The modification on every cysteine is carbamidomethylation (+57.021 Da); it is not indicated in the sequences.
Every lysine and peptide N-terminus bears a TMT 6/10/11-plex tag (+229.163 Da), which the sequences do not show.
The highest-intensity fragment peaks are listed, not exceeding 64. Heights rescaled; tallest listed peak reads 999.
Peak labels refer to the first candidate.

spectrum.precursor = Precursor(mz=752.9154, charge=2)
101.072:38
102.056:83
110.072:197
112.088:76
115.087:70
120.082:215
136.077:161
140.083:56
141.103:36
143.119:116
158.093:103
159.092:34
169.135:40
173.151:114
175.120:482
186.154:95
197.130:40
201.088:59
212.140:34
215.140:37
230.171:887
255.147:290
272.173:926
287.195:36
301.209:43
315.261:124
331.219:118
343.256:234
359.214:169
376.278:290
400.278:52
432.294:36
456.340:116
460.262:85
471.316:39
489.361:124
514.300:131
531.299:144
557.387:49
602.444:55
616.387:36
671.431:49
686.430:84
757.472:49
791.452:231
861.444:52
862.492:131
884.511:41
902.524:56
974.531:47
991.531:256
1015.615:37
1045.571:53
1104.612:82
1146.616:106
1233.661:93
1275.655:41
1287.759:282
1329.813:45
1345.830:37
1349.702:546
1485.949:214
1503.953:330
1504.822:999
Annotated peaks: imm. E = 102.056; imm. R-17 = 112.088; imm. F = 120.082; y1-17 = 158.093; y1 = 175.120; intact tag = 230.171; y2-17 = 255.147; y2 = 272.173; a1 = 331.219; b1 = 359.214; b2 = 460.262; y4 = 514.300; b3 = 531.299; b5 = 791.452; y7 = 861.444; b6 = 862.492; y8 = 974.531; b7 = 991.531; y9 = 1045.571; b8 = 1104.612; y10 = 1146.616; b9 = 1233.661; prec = 1504.822
Peptide matches:
1. ETALFAELEPR, probability 0.99
PTMs: only the fixed ones
Formula: C65[13C]4H110N15[15N]O21
Monoisotopic mass: 1503.8136 Da
Error: +1.8 ppm
Share of listed intensity explained: 58%
Backbone bonds with an ion: 10 of 10
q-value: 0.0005
Order taken from the database: none

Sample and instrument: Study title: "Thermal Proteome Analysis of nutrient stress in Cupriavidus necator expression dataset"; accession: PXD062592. This one is from Cupriavidus necator H16. Sample conditions: strain: H16; material: cells. enzyme=trypsin. The measurements were made on Q Exactive. Where isotope peaks gave a fragment's charge, it was converted to its singly charged m/z.